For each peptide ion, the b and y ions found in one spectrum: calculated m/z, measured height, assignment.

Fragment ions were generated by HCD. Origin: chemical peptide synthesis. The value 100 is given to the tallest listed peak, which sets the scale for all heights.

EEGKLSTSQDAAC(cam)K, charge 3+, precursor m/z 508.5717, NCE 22
147.113 / 5 [y1]
225.112 / 3 [y4++]
259.092 / 6 [b2]
282.626 / 7 [y5++]
307.143 / 6 [y2]
346.655 / 22 [y6++]
378.181 / 25 [y3]
390.171 / 20 [y7++]
416.706 / 2 [b8++]
440.695 / 10 [y8++]
449.218 / 38 [y4]
484.211 / 4 [y9++]
538.249 / 1 [b10++]
540.753 / 7 [y10++]
557.293 / 1 [b5]
564.245 / 100 [y5]
604.801 / 1 [y11++]
633.311 / 38 [y12++]
644.325 / 1 [b6]
692.303 / 33 [y6]
697.833 / 3 [y13++]
745.373 / 1 [b7]
779.335 / 13 [y7]
832.405 / 2 [b8]
880.383 / 2 [y8]
967.415 / 1 [y9]

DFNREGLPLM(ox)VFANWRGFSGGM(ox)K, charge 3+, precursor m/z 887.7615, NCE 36
147.113 / 39 [y1]
263.103 / 5 [b2]
294.148 / 10 [y2]
351.170 / 5 [y3]
377.146 / 1 [b3]
408.191 / 8 [y4]
416.701 / 8 [b7++]
465.227 / 42 [b8++]
495.223 / 6 [y5]
521.250 / 8 [y9++]
521.769 / 15 [b9++]
533.247 / 10 [b4]
578.272 / 4 [y10++]
595.287 / 17 [b10++]
613.790 / 3 [y11++]
642.292 / 2 [y6]
644.821 / 3 [b11++]
662.289 / 5 [b5]
687.325 / 6 [y12++]
699.313 / 4 [y7]
718.356 / 5 [b12++]
719.311 / 12 [b6]
736.859 / 2 [y13++]
832.395 / 100 [b7]
855.414 / 5 [y8]
915.445 / 3 [y16++]
1041.493 / 3 [y9]
1042.532 / 22 [b9]
1127.547 / 3 [b19++]
1155.536 / 6 [y10]
1189.567 / 10 [b10]
1226.573 / 9 [y11]

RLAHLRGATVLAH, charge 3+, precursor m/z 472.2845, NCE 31
156.077 / 100 [y1]
227.114 / 18 [y2]
239.648 / 1 [b4++]
340.198 / 2 [y3]
341.230 / 1 [b3]
374.240 / 3 [b6++]
478.288 / 2 [b4]
488.794 / 5 [b9++]
538.328 / 25 [b10++]
591.373 / 1 [b5]
594.870 / 60 [b11++]
629.873 / 1 [y12++]
630.388 / 99 [b12++]
668.373 / 1 [y7]

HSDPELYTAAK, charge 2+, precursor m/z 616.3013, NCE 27
147.113 / 28 [y1]
218.150 / 32 [y2]
225.098 / 100 [b2]
277.153 / 1 [y5++]
289.187 / 18 [y3]
340.125 / 98 [b3]
390.235 / 22 [y4]
421.688 / 7 [b7++]
437.178 / 1 [b4]
446.742 / 5 [y8++]
472.211 / 12 [b8++]
504.256 / 1 [y9++]
507.730 / 2 [b9++]
543.249 / 2 [b10++]
553.298 / 13 [y5]
566.221 / 9 [b5]
666.382 / 9 [y6]
679.305 / 17 [b6]
795.425 / 2 [y7]
842.368 / 12 [b7]
892.477 / 87 [y8]
943.416 / 6 [b8]
1007.504 / 51 [y9]
1014.453 / 12 [b9]
1085.490 / 15 [b10]
1094.536 / 56 [y10]

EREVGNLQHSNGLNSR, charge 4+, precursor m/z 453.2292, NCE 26
175.119 / 5 [y1]
188.601 / 1 [y3++]
208.100 / 1 [b3++]
262.151 / 11 [y2]
286.145 / 3 [b5++]
286.151 / 3 [b2]
343.167 / 1 [b6++]
375.863 / 1 [y10+++]
376.194 / 100 [y3]
399.709 / 2 [b7++]
415.194 / 12 [b3]
441.213 / 4 [b12+++]
442.720 / 10 [y8++]
489.278 / 3 [y4]
506.750 / 6 [y9++]
514.262 / 7 [b4]
532.268 / 5 [b9++]
546.299 / 6 [y5]
563.292 / 15 [y10++]
571.283 / 14 [b5]
575.784 / 4 [b10++]
620.313 / 8 [y11++]
632.805 / 6 [b11++]
648.824 / 11 [y12++]
660.342 / 3 [y6]
661.316 / 74 [b12++]
685.326 / 20 [b6]
717.858 / 1 [b13++]
747.374 / 7 [y7]
798.410 / 1 [b7]
884.433 / 6 [y8]
926.469 / 3 [b8]